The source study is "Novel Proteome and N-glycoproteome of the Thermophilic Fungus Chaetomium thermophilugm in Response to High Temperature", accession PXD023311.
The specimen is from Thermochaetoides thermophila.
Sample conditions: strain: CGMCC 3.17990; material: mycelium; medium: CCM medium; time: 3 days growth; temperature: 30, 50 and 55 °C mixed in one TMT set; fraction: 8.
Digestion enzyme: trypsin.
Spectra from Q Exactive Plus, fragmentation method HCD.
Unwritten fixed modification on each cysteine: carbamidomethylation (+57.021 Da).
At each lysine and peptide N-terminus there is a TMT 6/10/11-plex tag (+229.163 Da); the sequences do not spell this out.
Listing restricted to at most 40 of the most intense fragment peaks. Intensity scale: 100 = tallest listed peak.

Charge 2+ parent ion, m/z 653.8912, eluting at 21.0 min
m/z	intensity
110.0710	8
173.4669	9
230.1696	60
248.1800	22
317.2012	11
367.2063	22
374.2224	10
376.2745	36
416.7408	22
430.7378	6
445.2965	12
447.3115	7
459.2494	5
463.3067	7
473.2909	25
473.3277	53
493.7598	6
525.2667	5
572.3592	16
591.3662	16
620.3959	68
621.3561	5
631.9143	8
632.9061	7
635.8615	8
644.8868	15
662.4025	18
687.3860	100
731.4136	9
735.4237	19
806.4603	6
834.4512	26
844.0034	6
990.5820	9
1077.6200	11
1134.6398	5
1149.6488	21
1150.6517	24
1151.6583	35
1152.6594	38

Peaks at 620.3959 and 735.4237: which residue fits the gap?
Observed 115.0278, residue mass 115.0269, matched to aspartate (D).

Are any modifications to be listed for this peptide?
No, none to report.

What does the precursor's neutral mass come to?
Subtract 1.00728 from the m/z and multiply the result by 2: 1305.768 Da.

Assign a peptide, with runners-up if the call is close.
1. SGVVDFPK: 0.99

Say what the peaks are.
whole tag at 230.1696 | b1 at 317.2012 | b2 at 374.2224 | y1 at 376.2745 | a3 at 445.2965 | b3 at 473.2909 | y2 at 473.3277 | b4 at 572.3592 | y3 at 620.3959 | precursor-18^2 at 644.8868 | b5 at 687.3860 | y4 at 735.4237 | a6 at 806.4603 | b6 at 834.4512 | y7 at 990.5820